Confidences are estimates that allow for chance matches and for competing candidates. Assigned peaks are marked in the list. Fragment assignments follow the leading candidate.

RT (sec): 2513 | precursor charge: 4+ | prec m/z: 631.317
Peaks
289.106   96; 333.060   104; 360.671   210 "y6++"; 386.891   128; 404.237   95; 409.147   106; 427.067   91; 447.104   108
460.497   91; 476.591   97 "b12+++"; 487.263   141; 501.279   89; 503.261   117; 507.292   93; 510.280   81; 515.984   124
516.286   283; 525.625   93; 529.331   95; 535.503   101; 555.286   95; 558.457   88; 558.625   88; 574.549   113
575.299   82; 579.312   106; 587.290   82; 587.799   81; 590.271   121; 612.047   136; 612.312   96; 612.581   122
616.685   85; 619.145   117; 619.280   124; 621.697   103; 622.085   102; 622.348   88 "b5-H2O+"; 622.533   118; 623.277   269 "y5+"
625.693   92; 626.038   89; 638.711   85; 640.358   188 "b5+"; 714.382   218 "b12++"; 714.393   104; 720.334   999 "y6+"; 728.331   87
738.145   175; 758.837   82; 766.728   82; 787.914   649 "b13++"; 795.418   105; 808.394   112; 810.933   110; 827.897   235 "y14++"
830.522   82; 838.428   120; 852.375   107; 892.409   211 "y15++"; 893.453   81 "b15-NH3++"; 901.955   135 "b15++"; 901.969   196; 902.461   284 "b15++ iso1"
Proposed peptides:
1. NLRQQVEQFARGFPMPGFDER, fairly confident, 90%
Chemical formula: C111H168N34O32S
Monoisotopic mass: 2521.2285 Da
Bonds covered: 7 of 20
Source protein: Serine hydroxymethyltransferase, mitochondrial (Shmt2, Q9CZN7)
Position in protein: 484-504
Taxon: Mus musculus
Precursor neutral mass: 2521.239 Da
Order not fixed by the main ion series: N1-Q5, Q8-G12, P14-M15, G17-R21

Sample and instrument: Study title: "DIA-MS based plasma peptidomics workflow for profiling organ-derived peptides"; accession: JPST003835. The sample under study is from Mus musculus. Conditions of this sample: material: liver; extract: endogenous peptide extract. Protease digestion: not performed. The measurements were made on timsTOF HT.